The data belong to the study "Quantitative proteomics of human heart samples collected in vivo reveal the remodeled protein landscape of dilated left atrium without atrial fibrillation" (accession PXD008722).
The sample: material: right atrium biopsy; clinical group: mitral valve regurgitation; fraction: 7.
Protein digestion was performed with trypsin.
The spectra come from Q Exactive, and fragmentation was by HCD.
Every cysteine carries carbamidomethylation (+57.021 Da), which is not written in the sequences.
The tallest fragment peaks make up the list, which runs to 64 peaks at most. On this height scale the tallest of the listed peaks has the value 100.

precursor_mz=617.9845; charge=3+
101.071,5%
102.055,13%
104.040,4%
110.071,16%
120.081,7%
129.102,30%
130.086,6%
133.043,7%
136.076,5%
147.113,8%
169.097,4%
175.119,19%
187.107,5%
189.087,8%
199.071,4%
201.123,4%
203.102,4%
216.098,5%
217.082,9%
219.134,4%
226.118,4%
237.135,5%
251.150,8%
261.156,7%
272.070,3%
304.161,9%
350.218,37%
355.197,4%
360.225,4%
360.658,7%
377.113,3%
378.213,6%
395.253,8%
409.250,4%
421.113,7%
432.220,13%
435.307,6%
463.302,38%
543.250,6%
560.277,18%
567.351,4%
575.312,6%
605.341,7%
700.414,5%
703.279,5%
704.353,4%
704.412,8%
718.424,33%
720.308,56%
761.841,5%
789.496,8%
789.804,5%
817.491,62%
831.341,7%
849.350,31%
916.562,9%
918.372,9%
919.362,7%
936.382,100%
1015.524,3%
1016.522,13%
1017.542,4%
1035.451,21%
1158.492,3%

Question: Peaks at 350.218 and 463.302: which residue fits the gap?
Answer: The gap equals 113.084 and corresponds to leucine or isoleucine (L/I), which has a residue mass of 113.084.

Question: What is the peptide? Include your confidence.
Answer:
1) IVHLPTGVVSECQQER (confidence 99%)

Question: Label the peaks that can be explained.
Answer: [(936.382, "y7"), (817.491, "b8"), (720.308, "y5"), (463.302, "b4"), (350.218, "b3"), (718.424, "b7"), (849.350, "y6"), (1035.451, "y8"), (175.119, "y1"), (560.277, "y4"), (110.071, "H immonium"), (102.055, "E immonium"), (432.220, "y3"), (918.372, "y7-H2O"), (304.161, "y2"), (217.082, "internal SE"), (916.562, "b9"), (789.496, "a8"), (189.087, "internal SE-CO"), (251.150, "internal HL"), (133.043, "C(cam) immonium"), (360.658, "y5²⁺"), (919.362, "y7-NH3"), (831.341, "y6-H2O"), (435.307, "a4"), (543.250, "y4-NH3"), (703.279, "y5-NH3"), (700.414, "b7-H2O"), (187.107, "internal VS"), (237.135, "internal VH"), (101.071, "Q immonium"), (409.250, "b8²⁺"), (169.097, "internal VS-H2O"), (199.071, "internal SE-H2O"), (355.197, "internal PTGV"), (377.113, "internal SEC")]

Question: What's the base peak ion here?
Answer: The peak at m/z 936.382 comes from y7, that is, the last 7 residues (SECQQER), charge 1+.

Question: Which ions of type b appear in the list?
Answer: b3, b4, b7, b8 and b9.

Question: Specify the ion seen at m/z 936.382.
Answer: The ion observed at m/z 936.382 is y7. It represents the last 7 residues (SECQQER), charge 1+.